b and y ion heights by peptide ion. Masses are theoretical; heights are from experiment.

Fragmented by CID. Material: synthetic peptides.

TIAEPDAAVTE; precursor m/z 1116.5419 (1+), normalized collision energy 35
415.219	3	b4
490.251	1	y5
512.271	1	b5
605.278	1	y6
627.298	6	b6
698.336	14	b7
702.330	87	y7
769.373	31	b8
831.373	23	y8
868.441	100	b9
902.410	26	y9
969.489	44	b10

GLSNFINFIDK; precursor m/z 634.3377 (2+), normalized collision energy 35
258.145	4	b3
262.140	18	y2
372.188	8	b4
375.224	17	y3
448.747	1	y7^2
505.769	3	y8^2
519.256	18	b5
522.292	19	y4
549.285	46	y9^2
605.827	6	y10^2
746.383	3	b7
749.419	100	y6
893.452	3	b8
896.488	75	y7
1006.536	6	b9
1010.531	23	y8
1097.563	29	y9
1121.563	7	b10

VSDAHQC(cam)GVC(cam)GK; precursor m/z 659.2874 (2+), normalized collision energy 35
204.134	7	y2
302.135	6	b3
364.165	48	y3
373.172	4	b4
428.174	3	b8^2
463.233	6	y4
473.205	56	y8^2
477.709	1	b9^2
508.724	100	y9^2
510.231	51	b5
520.255	31	y5
557.724	5	b10^2
566.237	68	y10^2
586.235	3	b11^2
609.753	77	y11^2
638.289	42	b6
680.285	66	y6
798.320	18	b7
808.344	60	y7
855.341	11	b8
945.403	47	y8
954.410	57	b9
1016.440	9	y9
1114.440	25	b10
1131.467	7	y10
1171.462	10	b11

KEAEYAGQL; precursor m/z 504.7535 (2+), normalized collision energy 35
258.145	6	b2
260.160	13	y2
311.148	2	b5^2
317.182	28	y3
329.182	14	b3
346.666	2	b6^2
375.177	11	b7^2
388.219	41	y4
439.206	73	b8^2
458.225	61	b4
551.282	52	y5
621.288	75	b5
680.325	13	y6
692.325	100	b6
749.346	35	b7
751.362	8	y7
877.405	85	b8
880.405	1	y8

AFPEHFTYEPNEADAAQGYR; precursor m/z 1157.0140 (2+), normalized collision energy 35
395.204	3	y3
523.262	3	y4
582.267	9	b5
594.299	6	y5
665.337	30	y6
729.336	14	b6
780.363	6	y7
830.383	8	b7
851.401	8	y8
934.914	22	y16^2
980.443	5	y9
993.446	21	b8
999.435	1	y17^2
1047.961	83	y18^2
1094.486	8	y10
1121.495	6	y19^2
1122.489	49	b9
1191.539	100	y11
1219.542	2	b10
1320.582	42	y12
1333.585	2	b11
1462.627	5	b12
1483.645	27	y13
1533.664	4	b13
1584.693	43	y14
1648.691	16	b14
1719.729	2	b15
1731.761	22	y15
1790.766	3	b16
1868.820	3	y16
1918.824	2	b17
1997.862	2	y17

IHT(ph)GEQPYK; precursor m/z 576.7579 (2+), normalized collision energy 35
251.150	48	b2
310.176	3	y2
407.229	49	y3
422.173	2	b7^2
432.164	13	b3
489.186	4	b4
503.705	5	b8^2
520.216	100	y8^2
535.287	18	y4
618.228	18	b5
664.330	3	y5
721.352	35	y6
746.287	40	b6
902.366	44	y7
1006.403	10	b8
1039.424	1	y8

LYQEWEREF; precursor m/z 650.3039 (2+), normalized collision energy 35
277.155	45	b2
295.129	6	y2
383.680	5	y5^2
405.213	27	b3
451.230	72	y3
503.243	80	b7^2
512.230	60	y7^2
534.256	34	b4
567.764	100	b8^2
580.273	71	y4
593.762	24	y8^2
720.335	25	b5
766.352	86	y5
849.378	25	b6
895.394	84	y6
1005.479	42	b7
1023.453	79	y7
1134.521	28	b8
1186.516	5	y8

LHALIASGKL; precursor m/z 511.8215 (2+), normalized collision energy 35
251.150	50	b2
260.197	2	y2
317.218	6	y3
322.187	26	b3
382.227	3	b8^2
404.250	12	y4
435.271	12	b4
446.274	33	b9^2
455.279	64	y9^2
475.287	22	y5
548.355	19	b5
588.372	15	y6
619.393	31	b6
701.456	19	y7
706.425	8	b7
763.446	15	b8
772.493	100	y8
891.541	5	b9
909.552	1	y9

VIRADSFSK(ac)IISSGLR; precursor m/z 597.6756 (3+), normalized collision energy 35
175.119	2	y1
288.203	5	y2
316.690	4	y6^2
345.224	37	y3
369.261	1	b3
373.232	4	y7^2
395.216	1	b7^2
432.257	36	y4
458.285	4	y8^2
501.801	6	y9^2
519.289	66	y5
523.785	39	b9^2
555.325	2	b5
575.335	1	y10^2
580.327	100	b10^2
618.851	1	y11^2
632.373	64	y6
636.869	47	b11^2
680.385	39	b12^2
723.901	18	b13^2
745.457	20	y7
752.412	9	b14^2
789.425	26	b7
808.954	21	b15^2
876.457	3	b8
915.562	3	y8
1046.563	13	b9
1159.647	9	b10

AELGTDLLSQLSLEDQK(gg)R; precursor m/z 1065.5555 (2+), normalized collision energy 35
417.257	6	y2
472.240	2	b5
545.315	36	y3
587.267	6	b6
660.342	40	y4
700.351	11	b7
715.884	2	y11^2
772.426	6	y12^2
789.385	48	y5
813.435	13	b8
829.939	5	y13^2
880.463	6	y14^2
900.467	12	b9
902.469	38	y6
908.974	9	y15^2
965.516	40	y16^2
989.501	100	y7
1028.526	10	b10
1030.037	7	y17^2
1102.585	50	y8
1141.610	18	b11
1228.642	6	b12
1230.644	24	y9
1317.676	93	y10
1341.726	4	b13
1430.760	31	y11
1470.769	5	b14
1543.844	13	y12
1585.796	7	b15
1658.871	5	y13
1713.854	2	b16
1955.992	5	b17

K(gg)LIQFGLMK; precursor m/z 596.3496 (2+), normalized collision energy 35
278.153	10	y2
299.190	2	b4^2
356.229	27	b2
372.724	4	b5^2
391.237	5	y3
401.235	1	b6^2
418.739	2	y7^2
448.259	19	y4
457.777	5	b7^2
469.313	44	b3
475.281	2	y8^2
523.297	3	b8^2
723.386	46	y6
744.440	9	b5
801.462	6	b6
836.470	100	y7
914.546	15	b7
949.554	10	y8
1045.586	14	b8

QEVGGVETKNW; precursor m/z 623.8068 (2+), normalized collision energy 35
205.097	5	y1
258.108	3	b2
319.140	3	y2
357.177	6	b3
414.198	1	b4
447.235	4	y3
464.740	1	b9^2
471.220	2	b5
495.256	2	y9^2
521.762	100	b10^2
548.283	6	y4
570.288	2	b6
677.325	7	y5
699.331	1	b7
776.394	1	y6
800.378	1	b8
833.415	4	y7
890.437	5	y8
928.473	4	b9
989.505	5	y9
1042.516	4	b10

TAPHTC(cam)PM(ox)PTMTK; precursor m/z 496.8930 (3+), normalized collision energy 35
173.092	6	b2
383.171	1	b7^2
411.198	11	y7^2
456.689	9	b8^2
480.249	2	y4
541.738	1	y9^2
577.301	13	y5
658.793	100	y11^2
668.282	3	b6
821.390	1	y7